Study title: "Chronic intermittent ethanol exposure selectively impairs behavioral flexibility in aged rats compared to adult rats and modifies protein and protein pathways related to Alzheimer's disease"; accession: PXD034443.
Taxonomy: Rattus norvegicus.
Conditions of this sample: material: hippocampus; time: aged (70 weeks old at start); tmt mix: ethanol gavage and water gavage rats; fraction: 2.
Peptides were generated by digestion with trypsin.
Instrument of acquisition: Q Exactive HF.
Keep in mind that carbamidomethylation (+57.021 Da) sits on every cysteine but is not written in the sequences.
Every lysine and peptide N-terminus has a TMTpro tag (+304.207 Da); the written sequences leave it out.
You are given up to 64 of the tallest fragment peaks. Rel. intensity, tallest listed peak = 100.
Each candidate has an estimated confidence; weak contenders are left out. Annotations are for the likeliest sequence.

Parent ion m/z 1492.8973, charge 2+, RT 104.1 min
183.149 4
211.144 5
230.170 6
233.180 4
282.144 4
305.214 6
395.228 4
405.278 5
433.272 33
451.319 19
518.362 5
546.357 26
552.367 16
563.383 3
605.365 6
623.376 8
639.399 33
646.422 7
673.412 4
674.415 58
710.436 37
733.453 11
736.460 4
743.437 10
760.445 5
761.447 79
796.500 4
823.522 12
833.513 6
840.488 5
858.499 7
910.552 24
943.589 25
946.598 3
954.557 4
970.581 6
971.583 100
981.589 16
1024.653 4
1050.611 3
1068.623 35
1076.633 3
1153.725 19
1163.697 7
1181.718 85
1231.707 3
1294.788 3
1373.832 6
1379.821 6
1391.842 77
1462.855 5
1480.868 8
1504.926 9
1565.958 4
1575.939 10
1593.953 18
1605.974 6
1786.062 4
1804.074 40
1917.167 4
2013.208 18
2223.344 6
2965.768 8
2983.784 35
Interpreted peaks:
PL-CO internal: 183.149
PL internal: 211.144
tag ion: 305.214
SPLP internal: 395.228
a1+: 405.278
b1+: 433.272
y1+: 451.319
a2+: 518.362
b2+: 546.357
y2+: 552.367
PLPTTL internal: 623.376
y3+: 639.399
a3+: 646.422
b3+: 674.415
y4+: 710.436
a4+: 733.453
b4-H2O+: 743.437
b4+: 761.447
y5+: 823.522
b5-H2O+: 840.488
b5+: 858.499
y6+: 910.552
a6+: 943.589
b6-NH3+: 954.557
b6+: 971.583
y7+: 981.589
a8+: 1153.725
b8+: 1181.718
y10+: 1294.788
y11-H2O+: 1373.832
b10+: 1379.821
y11+: 1391.842
b11-H2O+: 1462.855
b11+: 1480.868
y12+: 1504.926
a12+: 1565.958
b12-H2O+: 1575.939
b12+: 1593.953
y13+: 1605.974
b14-H2O+: 1786.062
b14+: 1804.074
b15+: 1917.167
Peptide: QLQSPLPLPTTLPLLSASIASTK [confident]
Modifications: only the fixed ones
Chemical formula: C124[13C]14H236N28[15N]4O39
Precursor mass error: -0.6 ppm
Intensity explained: 83%
Backbone bonds with an ion: 20 of 22
Stretches of unproven order: P7-L8, P9-T10